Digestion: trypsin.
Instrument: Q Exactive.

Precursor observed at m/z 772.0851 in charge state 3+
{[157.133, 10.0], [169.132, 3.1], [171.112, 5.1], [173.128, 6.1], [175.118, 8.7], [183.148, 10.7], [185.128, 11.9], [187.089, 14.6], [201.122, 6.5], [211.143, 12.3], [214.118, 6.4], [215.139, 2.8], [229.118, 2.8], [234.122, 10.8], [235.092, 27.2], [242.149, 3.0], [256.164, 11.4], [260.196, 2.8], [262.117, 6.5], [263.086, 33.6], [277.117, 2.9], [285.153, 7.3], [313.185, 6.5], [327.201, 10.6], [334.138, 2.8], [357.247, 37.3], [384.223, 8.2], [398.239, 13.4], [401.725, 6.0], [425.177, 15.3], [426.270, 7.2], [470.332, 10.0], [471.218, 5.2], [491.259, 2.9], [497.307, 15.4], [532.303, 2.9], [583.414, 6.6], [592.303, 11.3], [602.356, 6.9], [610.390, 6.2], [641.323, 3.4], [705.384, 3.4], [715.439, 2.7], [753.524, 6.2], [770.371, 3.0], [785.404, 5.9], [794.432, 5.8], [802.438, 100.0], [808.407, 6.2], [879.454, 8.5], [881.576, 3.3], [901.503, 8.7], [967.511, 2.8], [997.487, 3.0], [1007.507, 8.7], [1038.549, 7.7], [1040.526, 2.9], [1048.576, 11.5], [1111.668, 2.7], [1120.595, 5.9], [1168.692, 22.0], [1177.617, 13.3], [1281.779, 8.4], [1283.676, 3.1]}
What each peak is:
y_1: 175.118
y_4: 491.259
y_5: 592.303
y_6: 705.384
y_7: 802.438
y_7(2+): 401.725
y_8: 901.503
y_9: 1048.576
y_10: 1177.617
b_2: 185.128
b_3: 256.164
b_4: 327.201
b_5: 398.239
b_6: 497.307
b_7: 610.390
b_11: 967.511
b_12: 1038.549
b_13-NH3: 1120.595
a_2: 157.133
int(AV): 171.112
int(PL-CO): 183.148
int(VE-CO): 201.122
int(PL): 211.143
int(AAA): 214.118
int(LT): 215.139
int(VE): 229.118
int(AAV): 242.149
int(EF): 277.117
int(AAAV): 313.185
Possible sequences:
* AIAAAVLGDGQAVEFVPLTSQTR | 99%
PTMs: none
Formula: C102H168N28O33
Calculated monoisotopic mass: 2313.2329 Da
Error: +0.3 ppm
Share of listed intensity explained: 51%
Cleavages seen: 16 of 22
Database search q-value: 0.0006
Observed mass: 2313.233 Da
Residues the ladder does not order: A1-I2, G8-Q11, S20-T22